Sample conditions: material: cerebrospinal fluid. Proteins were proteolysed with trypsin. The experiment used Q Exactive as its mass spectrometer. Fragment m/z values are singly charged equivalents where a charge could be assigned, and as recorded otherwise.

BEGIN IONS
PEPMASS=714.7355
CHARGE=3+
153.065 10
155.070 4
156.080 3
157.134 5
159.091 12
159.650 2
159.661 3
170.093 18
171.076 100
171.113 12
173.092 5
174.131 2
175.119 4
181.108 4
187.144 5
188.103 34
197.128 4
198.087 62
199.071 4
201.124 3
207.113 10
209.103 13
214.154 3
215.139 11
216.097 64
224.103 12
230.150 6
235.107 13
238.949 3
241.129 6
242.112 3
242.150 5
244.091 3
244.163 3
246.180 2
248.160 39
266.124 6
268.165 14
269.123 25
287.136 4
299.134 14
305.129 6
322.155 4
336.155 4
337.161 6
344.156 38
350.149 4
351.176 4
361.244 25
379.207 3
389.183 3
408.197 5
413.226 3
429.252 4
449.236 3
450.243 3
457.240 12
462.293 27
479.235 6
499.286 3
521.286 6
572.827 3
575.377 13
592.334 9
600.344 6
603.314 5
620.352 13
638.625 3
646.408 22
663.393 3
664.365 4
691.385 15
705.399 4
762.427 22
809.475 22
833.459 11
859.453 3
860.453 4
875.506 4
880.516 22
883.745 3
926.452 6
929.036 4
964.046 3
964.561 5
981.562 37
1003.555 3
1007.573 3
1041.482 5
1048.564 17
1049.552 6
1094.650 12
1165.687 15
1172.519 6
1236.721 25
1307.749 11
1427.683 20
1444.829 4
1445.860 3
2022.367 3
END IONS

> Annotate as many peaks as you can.
171.113 → internal GL
173.092 → internal TA
181.108 → internal AH-CO
187.144 → internal IT-CO
188.103 → a2
197.128 → internal IT-H2O
198.087 → b2-H2O
207.113 → internal AY-CO
209.103 → internal AH
215.139 → internal IT
216.097 → b2
230.150 → y2-H2O
235.107 → internal AY
242.150 → internal AGL
248.160 → y2
266.124 → internal GAH
269.123 → b3-H2O
287.136 → b3
336.155 → internal TAY
337.161 → internal GAHA
344.156 → b4
351.176 → internal AHAA
361.244 → y3
379.207 → internal LGAH
457.240 → b5
462.293 → y4
575.377 → y5
646.408 → y6
809.475 → y7
880.516 → y8
964.046 → y20^2+
981.562 → y9
1007.573 → y21^2+
1048.564 → b12
1094.650 → y10
1165.687 → y11
1236.721 → y12
1307.749 → y13
1444.829 → y14

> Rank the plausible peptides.
(cam)-ASAGLLGAHAAAITAYALTLTK (highly likely, 90%)

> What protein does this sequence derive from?
Complement C4-A (C4A, P0C0L4), residues 1183 to 1204; number of other genes with the same peptide: 1.